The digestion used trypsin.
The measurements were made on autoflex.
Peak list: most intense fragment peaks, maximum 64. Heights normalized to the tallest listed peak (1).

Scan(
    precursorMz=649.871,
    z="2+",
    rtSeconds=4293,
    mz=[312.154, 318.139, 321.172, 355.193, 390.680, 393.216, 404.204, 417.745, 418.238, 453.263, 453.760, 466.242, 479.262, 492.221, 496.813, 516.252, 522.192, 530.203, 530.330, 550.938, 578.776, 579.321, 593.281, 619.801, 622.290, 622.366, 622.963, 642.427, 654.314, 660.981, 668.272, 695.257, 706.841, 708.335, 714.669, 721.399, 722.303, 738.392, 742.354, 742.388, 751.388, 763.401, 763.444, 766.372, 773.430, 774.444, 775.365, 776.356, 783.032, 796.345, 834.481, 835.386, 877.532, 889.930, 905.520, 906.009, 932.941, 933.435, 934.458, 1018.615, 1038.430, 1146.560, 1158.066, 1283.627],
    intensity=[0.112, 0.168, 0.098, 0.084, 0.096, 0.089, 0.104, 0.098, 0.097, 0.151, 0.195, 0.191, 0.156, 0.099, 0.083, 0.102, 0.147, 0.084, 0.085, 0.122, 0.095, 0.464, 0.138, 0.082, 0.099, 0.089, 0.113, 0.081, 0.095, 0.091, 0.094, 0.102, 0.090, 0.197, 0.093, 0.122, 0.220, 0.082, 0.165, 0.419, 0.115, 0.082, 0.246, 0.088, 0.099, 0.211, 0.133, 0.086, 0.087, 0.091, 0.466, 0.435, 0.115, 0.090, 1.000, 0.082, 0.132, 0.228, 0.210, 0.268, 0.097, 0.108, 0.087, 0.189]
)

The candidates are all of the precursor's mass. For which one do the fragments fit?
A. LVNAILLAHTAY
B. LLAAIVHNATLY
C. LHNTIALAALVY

Answer: C
b and y ions that find a matching peak: 0 for A, 0 for B and 7 for C.

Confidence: near certain
Peak assignments: {"b8^2+": 417.745, "b9^2+": 453.263, "b4": 466.242, "b5": 579.321, "b7": 763.444, "b8": 834.481, "b9": 905.520}